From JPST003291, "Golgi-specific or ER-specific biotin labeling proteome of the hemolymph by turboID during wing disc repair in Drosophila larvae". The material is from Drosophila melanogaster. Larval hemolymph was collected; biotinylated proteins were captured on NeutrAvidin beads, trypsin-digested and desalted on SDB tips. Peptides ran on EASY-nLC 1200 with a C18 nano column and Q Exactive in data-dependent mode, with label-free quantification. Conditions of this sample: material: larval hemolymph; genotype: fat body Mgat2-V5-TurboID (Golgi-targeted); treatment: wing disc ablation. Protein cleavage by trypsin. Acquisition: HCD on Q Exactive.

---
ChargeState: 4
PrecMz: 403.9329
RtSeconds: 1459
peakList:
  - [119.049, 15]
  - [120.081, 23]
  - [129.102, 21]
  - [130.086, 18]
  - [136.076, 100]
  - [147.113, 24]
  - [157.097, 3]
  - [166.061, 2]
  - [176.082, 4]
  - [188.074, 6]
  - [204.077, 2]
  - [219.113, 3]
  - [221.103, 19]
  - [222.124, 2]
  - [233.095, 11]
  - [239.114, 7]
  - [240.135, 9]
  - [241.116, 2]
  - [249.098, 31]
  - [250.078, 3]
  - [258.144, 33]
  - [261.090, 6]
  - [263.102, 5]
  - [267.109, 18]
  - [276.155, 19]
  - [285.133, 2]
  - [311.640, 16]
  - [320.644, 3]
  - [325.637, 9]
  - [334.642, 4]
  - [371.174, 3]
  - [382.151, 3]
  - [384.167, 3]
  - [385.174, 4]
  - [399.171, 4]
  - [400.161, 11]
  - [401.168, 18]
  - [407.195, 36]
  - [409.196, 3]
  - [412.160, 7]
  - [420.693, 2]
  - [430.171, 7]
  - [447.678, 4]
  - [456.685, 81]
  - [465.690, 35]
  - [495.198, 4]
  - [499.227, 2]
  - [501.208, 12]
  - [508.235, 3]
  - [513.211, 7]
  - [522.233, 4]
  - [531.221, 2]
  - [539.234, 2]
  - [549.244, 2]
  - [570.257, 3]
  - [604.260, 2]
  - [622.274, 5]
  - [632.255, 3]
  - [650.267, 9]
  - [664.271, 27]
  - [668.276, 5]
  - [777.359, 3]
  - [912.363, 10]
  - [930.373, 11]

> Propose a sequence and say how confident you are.
EHYTHFDLYMEK [confident, 99%]

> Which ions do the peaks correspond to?
120.081 F immonium | 129.102 y1-H2O | 130.086 y1-NH3 | 136.076 Y immonium | 147.113 y1 | 233.095 internal ME-CO | 239.114 a2 | 249.098 b2-H2O | 258.144 y2-H2O | 261.090 internal ME | 263.102 internal FD | 267.109 b2 | 276.155 y2 | 285.133 internal HF | 325.637 b5-H2O^2 | 334.642 b5^2 | 399.171 b6-H2O^2 | 400.161 internal HFD | 407.195 y3 | 412.160 b3-H2O | 430.171 b3 | 456.685 b7-H2O^2 | 465.690 b7^2 | 501.208 internal THFD | 513.211 b4-H2O | 522.233 b8^2 | 531.221 b4 | 539.234 internal HYTH | 549.244 internal YTHF | 570.257 y4 | 650.267 b5-H2O | 668.276 b5 | 912.363 b7-H2O | 930.373 b7

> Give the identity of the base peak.
m/z 136.076 is Y immonium: the immonium ion of tyrosine.

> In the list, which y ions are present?
y1, y2, y3 and y4.

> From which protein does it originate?
Larval serum protein 1 alpha chain (Lsp1alpha, P11995), residues 67 to 78.